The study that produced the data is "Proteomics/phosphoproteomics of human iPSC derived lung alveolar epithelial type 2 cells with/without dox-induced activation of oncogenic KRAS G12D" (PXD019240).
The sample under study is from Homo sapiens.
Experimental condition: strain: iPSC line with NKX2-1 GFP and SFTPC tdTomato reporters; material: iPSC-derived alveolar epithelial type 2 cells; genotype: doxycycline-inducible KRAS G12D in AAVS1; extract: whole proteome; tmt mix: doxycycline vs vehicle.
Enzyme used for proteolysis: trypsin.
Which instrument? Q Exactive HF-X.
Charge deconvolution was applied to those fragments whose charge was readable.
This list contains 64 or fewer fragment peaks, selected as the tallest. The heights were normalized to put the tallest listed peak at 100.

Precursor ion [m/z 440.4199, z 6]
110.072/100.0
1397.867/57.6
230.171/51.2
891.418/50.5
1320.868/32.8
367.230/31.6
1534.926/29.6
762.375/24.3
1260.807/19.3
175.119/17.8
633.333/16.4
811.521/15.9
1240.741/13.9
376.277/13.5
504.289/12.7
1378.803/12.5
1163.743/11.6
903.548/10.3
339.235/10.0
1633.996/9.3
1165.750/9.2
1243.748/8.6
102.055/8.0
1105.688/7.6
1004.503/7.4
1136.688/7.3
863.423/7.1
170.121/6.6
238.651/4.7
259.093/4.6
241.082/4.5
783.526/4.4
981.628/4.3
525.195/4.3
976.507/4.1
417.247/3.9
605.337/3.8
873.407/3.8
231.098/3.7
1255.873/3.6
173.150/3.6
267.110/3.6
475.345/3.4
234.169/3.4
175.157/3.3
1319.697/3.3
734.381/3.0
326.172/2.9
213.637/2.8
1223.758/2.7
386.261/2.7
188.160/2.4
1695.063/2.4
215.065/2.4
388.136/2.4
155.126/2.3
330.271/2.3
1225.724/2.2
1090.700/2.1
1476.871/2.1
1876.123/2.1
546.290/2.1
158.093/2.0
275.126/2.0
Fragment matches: {"102.055": "E immonium", "110.072": "H immonium", "158.093": "y1-NH3+", "175.119": "y1+", "230.171": "tag ion", "231.098": "EE-CO internal", "241.082": "EE-H2O internal", "259.093": "EE internal", "267.110": "HE internal", "275.126": "HH internal", "339.235": "a1+", "367.230": "b1+", "388.136": "EEE internal", "417.247": "y3+", "504.289": "b2+", "525.195": "HEEE internal", "546.290": "y4+", "605.337": "a3+", "633.333": "b3+", "734.381": "a4+", "762.375": "b4+", "863.423": "a5+", "873.407": "b5-H2O+", "891.418": "b5+", "903.548": "y5+", "976.507": "a6+", "981.628": "HK(tmt)K(tmt)E internal", "1004.503": "b6+", "1260.807": "y6+", "1397.867": "y7+", "1534.926": "y8+", "1633.996": "y9+", "1876.123": "y11+"}
Top candidate: (tmt)-HHEEEIVHHK(tmt)K(tmt)EIER
Est. probability: 99%
Mods: a TMT 6/10/11-plex tag on the N-terminus, a TMT 6/10/11-plex tag on K10 and a TMT 6/10/11-plex tag on K11
Chemical formula: C108[13C]12H192N31[15N]3O32
Calculated monoisotopic mass: 2636.4756 Da
Protein's organism: Homo sapiens
Observed mass: 2636.476 Da
Residues whose order the peaks leave open: I13-E14